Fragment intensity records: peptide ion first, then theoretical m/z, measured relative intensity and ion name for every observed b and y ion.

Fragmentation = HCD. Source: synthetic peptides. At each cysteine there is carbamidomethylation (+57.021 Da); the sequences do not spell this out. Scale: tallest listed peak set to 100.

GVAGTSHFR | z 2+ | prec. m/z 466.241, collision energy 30
157.0972 : 50 <b(2)>
175.1190 : 12 <y(1)>
228.1343 : 8 <b(3)>
273.6428 : 5 <y(4)^2>
285.1557 : 2 <b(4)>
322.1874 : 8 <y(2)>
324.1666 : 9 <y(5)^2>
352.6774 : 26 <y(6)^2>
379.1850 : 23 <b(8)^2>
388.1959 : 56 <y(7)^2>
437.7301 : 4 <y(8)^2>
459.2463 : 12 <y(3)>
546.2783 : 27 <y(4)>
610.2944 : 1 <b(7)>
647.3260 : 18 <y(5)>
704.3475 : 58 <y(6)>
757.3628 : 11 <b(8)>
775.3846 : 100 <y(7)>

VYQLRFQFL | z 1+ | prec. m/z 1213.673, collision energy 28
391.1976 : 40 <b(3)>
660.3828 : 100 <b(5)>
807.4512 : 22 <b(6)>
935.5098 : 23 <b(7)>
1082.5781 : 66 <b(8)>

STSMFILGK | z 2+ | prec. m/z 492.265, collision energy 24
147.1128 : 3 <y(1)>
189.0870 : 39 <b(2)>
204.1343 : 12 <y(2)>
276.1190 : 3 <b(3)>
317.2183 : 8 <y(3)>
354.7093 : 1 <y(6)^2>
398.2253 : 4 <y(7)^2>
407.1595 : 1 <b(4)>
430.3024 : 6 <y(4)>
448.7491 : 5 <y(8)^2>
554.2279 : 1 <b(5)>
577.3708 : 21 <y(5)>
667.3120 : 2 <b(6)>
708.4113 : 18 <y(6)>
780.3961 : 1 <b(7)>
795.4433 : 100 <y(7)>
896.4910 : 3 <y(8)>

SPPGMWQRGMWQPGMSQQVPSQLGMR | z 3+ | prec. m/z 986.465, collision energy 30
175.1190 : 5 <y(1)>
185.0921 : 16 <b(2)>
282.1448 : 2 <b(3)>
339.1663 : 2 <b(4)>
363.1809 : 5 <y(3)>
394.7078 : 4 <y(7)^2>
470.2068 : 2 <b(5)>
476.2650 : 5 <y(4)>
604.3235 : 1 <y(5)>
657.7972 : 4 <b(11)^2>
691.3556 : 4 <y(6)>
721.8265 : 12 <b(12)^2>
758.3740 : 30 <y(14)^2>
788.4083 : 100 <y(7)>
864.3838 : 1 <b(15)^2>
887.4767 : 21 <y(8)>
907.8998 : 3 <b(16)^2>
940.4458 : 1 <b(8)>
971.9291 : 1 <b(17)^2>
1015.5353 : 17 <y(9)>
1035.9584 : 2 <b(18)^2>
1085.4926 : 2 <b(19)^2>
1087.5244 : 1 <y(19)^2>
1128.5077 : 6 <b(10)>
1143.5939 : 8 <y(10)>
1151.5537 : 1 <y(20)^2>
1230.6260 : 16 <y(11)>
1244.5934 : 7 <y(21)^2>
1314.5870 : 9 <b(11)>
1338.6244 : 4 <y(23)^2>
1361.6664 : 1 <y(12)>
1387.1508 : 26 <y(24)^2>
1418.6879 : 4 <y(13)>
1442.6456 : 23 <b(12)>
1515.7406 : 19 <y(14)>

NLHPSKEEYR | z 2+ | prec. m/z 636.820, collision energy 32
175.1190 : 15 <y(1)>
228.1343 : 4 <b(2)>
338.1823 : 16 <y(2)>
365.1932 : 33 <b(3)>
454.7273 : 10 <y(7)^2>
467.2249 : 4 <y(3)>
523.2567 : 26 <y(8)^2>
811.3945 : 7 <y(6)>
908.4472 : 100 <y(7)>
935.4581 : 4 <b(8)>
1045.5061 : 10 <y(8)>

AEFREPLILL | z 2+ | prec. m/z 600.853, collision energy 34
132.1019 : 12 <y(1)>
201.0870 : 5 <b(2)>
245.1860 : 52 <y(2)>
317.1532 : 1 <b(5)^2>
348.1554 : 1 <b(3)>
358.2700 : 1 <y(3)>
365.6796 : 5 <b(6)^2>
422.2216 : 6 <b(7)^2>
478.7636 : 3 <b(8)^2>
504.2565 : 6 <b(4)>
535.3057 : 1 <b(9)^2>
568.4069 : 1 <y(5)>
633.2991 : 10 <b(5)>
730.3519 : 4 <b(6)>
843.4359 : 84 <b(7)>
853.5505 : 1 <y(7)>
956.5200 : 100 <b(8)>
1000.6190 : 3 <y(8)>
1069.6040 : 11 <b(9)>

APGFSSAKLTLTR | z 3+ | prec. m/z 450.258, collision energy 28
169.0972 : 7 <b(2)>
175.1190 : 4 <y(1)>
226.1186 : 2 <b(3)>
276.1666 : 2 <y(2)>
302.1949 : 2 <y(5)^2>
366.2423 : 3 <y(6)^2>
373.1870 : 1 <b(4)>
389.2507 : 8 <y(3)>
401.7609 : 1 <y(7)^2>
430.2372 : 1 <b(9)^2>
445.2769 : 4 <y(8)^2>
488.7929 : 16 <y(9)^2>
490.2984 : 29 <y(4)>
547.2511 : 3 <b(6)>
562.3271 : 14 <y(10)^2>
590.8379 : 100 <y(11)^2>
603.3824 : 19 <y(5)>
618.2882 : 2 <b(7)>
639.3643 : 37 <y(12)^2>
731.4774 : 6 <y(6)>
746.3832 : 2 <b(8)>
802.5145 : 4 <y(7)>
889.5466 : 3 <y(8)>
976.5786 : 5 <y(9)>

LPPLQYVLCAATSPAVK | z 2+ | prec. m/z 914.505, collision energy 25
147.1128 : 3 <y(1)>
211.1441 : 17 <b(2)>
246.1812 : 1 <y(2)>
308.1969 : 5 <b(3)>
414.2711 : 11 <y(4)>
421.2809 : 6 <b(4)>
501.3031 : 5 <y(5)>
549.3395 : 12 <b(5)>
558.8077 : 1 <y(11)^2>
602.3508 : 4 <y(6)>
673.3879 : 5 <y(7)>
704.3687 : 1 <y(13)^2>
712.4028 : 7 <b(6)>
744.4250 : 5 <y(8)>
809.4371 : 16 <y(15)^2>
811.4713 : 12 <b(7)>
857.9634 : 100 <y(16)^2>
904.4557 : 14 <y(9)>
924.5553 : 7 <b(8)>
1017.5397 : 15 <y(10)>
1084.5859 : 3 <b(9)>
1116.6082 : 11 <y(11)>
1155.6230 : 2 <b(10)>
1226.6602 : 3 <b(11)>
1279.6715 : 15 <y(12)>
1327.7079 : 2 <b(12)>
1407.7301 : 8 <y(13)>
1414.7399 : 2 <b(13)>
1520.8141 : 2 <y(14)>
1582.8298 : 1 <b(15)>
1617.8669 : 26 <y(15)>
1681.8982 : 1 <b(16)>

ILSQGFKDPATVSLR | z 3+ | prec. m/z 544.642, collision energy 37
175.1190 : 10 <y(1)>
227.1754 : 15 <b(2)>
288.2030 : 2 <y(2)>
314.2074 : 2 <b(3)>
372.2242 : 3 <y(7)^2>
375.2350 : 13 <y(3)>
474.3035 : 14 <y(4)>
493.7851 : 4 <y(9)^2>
575.3511 : 26 <y(5)>
595.8300 : 5 <y(11)^2>
646.3882 : 9 <y(6)>
659.8593 : 1 <y(12)^2>
703.3754 : 16 <y(13)^2>
743.4410 : 100 <y(7)>
759.9174 : 5 <y(14)^2>
858.4680 : 26 <y(8)>
889.4778 : 4 <b(8)>
986.5629 : 11 <y(9)>
1133.6313 : 3 <y(10)>
1190.6528 : 9 <y(11)>